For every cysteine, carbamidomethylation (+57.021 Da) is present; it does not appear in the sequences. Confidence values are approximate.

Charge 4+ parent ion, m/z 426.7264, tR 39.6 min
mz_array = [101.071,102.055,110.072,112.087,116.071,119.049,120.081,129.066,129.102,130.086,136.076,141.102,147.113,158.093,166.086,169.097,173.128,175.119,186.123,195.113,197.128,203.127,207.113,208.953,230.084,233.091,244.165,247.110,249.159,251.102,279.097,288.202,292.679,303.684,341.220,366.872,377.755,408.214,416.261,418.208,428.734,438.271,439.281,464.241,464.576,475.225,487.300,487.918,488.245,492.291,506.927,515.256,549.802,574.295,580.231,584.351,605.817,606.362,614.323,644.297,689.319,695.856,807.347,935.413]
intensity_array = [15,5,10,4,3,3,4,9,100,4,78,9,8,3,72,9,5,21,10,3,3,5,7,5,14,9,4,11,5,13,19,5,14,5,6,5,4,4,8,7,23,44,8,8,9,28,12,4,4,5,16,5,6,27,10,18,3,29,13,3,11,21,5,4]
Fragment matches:
175.119 → y1 +R
288.202 → y2 +I
416.261 → y3 +Q
487.300 → y4 +A
584.351 → y5 +P
292.679 → y5 2+
492.291 → y8 2+ +RDK
549.802 → y9 2+ +D
366.872 → y9 3+
614.323 → y10 2+ +Q[+0.9840]
695.856 → y11 2+ +Y
464.241 → y11 3+
487.918 → y12 3+ +A
506.927 → y13 3+ +G
186.123 → b2 +GK
158.093 → y1-NH3
605.817 → y10-NH3 2+
169.097 → b2-NH3
515.256 → internal DRDK
101.071 → Imm-Q
112.087 → Imm-R-NH3
136.076 → Imm-Y
464.576 → y11 3+ 13C
Top candidate: GKGAYQ[+0.9840]DRDKPAQIR
How sure: 99%
Error: +0.8 ppm
Intensity explained: 35%
Protein's organism: Homo sapiens

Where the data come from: Organism of origin: Homo sapiens. Conditions of this sample: strain: primary erythroid progenitor (CFU-E) cells; material: whole cell lysate; clinical group: healthy donor; treatment: unstimulated, growth factor deprived; method: label-free LC-MS/MS, Q Exactive. Digestion protease: trypsin. Which fragmentation method? HCD.